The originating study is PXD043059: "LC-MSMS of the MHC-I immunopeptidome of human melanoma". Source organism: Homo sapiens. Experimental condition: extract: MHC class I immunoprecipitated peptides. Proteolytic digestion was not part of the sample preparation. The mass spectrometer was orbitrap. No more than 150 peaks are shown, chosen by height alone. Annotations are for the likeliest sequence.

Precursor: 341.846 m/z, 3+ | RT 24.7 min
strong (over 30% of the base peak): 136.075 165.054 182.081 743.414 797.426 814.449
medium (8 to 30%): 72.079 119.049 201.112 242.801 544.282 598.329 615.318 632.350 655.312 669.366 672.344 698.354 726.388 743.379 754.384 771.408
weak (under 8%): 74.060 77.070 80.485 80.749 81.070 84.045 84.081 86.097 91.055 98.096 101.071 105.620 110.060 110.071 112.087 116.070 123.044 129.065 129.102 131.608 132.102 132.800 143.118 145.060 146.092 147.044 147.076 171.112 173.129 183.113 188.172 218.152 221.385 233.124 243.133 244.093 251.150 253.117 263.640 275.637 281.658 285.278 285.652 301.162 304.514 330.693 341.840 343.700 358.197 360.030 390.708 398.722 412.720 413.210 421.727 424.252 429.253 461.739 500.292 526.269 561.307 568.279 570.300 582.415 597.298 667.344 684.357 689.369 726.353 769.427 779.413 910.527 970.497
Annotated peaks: 182.081 = y1, 253.117 = y2, 145.060 = b2, 301.162 = b3, 429.253 = b4, 544.282 = b5, 672.344 = b6, 771.408 = b7, 421.727 = b8++, 526.269 = b5-H2O, 263.640 = b5-H2O++, 655.312 = b6-NH3, 754.384 = b7-NH3, 412.720 = b8-H2O++, 413.210 = b8-NH3++, 743.414 = a7, 72.079 = immonium V, 84.045 = immonium Q-NH3, 84.081 = immonium K-NH3, 101.071 = immonium Q, 112.087 = immonium R-NH3, 136.075 = immonium Y
Peptide matches:
* SGRKDQVAY (prob. 99%)
PTMs: none
Molecular formula: C43H70N14O15
Theoretical neutral mass: 1022.5145 Da
Matched intensity: 46%
Bonds covered: 7 of 8
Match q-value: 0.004
Species: Homo sapiens